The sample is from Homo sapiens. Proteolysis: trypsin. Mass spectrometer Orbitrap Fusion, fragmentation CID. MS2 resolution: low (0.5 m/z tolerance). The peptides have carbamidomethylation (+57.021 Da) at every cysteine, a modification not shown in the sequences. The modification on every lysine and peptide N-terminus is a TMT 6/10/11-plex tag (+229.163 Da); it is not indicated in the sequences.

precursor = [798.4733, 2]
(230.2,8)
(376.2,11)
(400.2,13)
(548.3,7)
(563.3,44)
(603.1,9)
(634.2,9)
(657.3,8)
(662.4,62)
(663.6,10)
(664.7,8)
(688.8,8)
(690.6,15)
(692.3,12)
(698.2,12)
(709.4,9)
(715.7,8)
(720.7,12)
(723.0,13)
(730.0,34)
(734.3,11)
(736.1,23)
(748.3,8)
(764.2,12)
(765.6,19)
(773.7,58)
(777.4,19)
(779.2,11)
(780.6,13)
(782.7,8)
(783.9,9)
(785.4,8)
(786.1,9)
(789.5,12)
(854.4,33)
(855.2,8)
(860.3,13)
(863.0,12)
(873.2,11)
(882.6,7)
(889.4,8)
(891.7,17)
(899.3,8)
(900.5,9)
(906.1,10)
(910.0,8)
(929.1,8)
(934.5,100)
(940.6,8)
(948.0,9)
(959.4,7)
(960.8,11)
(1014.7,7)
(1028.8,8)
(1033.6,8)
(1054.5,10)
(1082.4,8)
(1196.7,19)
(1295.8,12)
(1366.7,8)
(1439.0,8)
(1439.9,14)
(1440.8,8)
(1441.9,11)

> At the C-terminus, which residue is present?
Lysine [K].

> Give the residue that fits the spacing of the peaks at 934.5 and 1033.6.
The spacing of 99.1 matches valine (V), whose residue mass is 99.1.

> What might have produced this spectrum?
AVYVPFWQK
Confidence: confident, 99%

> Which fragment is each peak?
376.2 is y1, 690.6 is y3, 934.5 is y5, 1033.6 is y6, 1196.7 is y7, 1295.8 is y8, 400.2 is b2, 563.3 is b3, 662.4 is b4, 789.5 is precursor-H2O^2

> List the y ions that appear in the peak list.
y1, y3, y5, y6, y7 and y8.

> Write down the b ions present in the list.
b2, b3 and b4.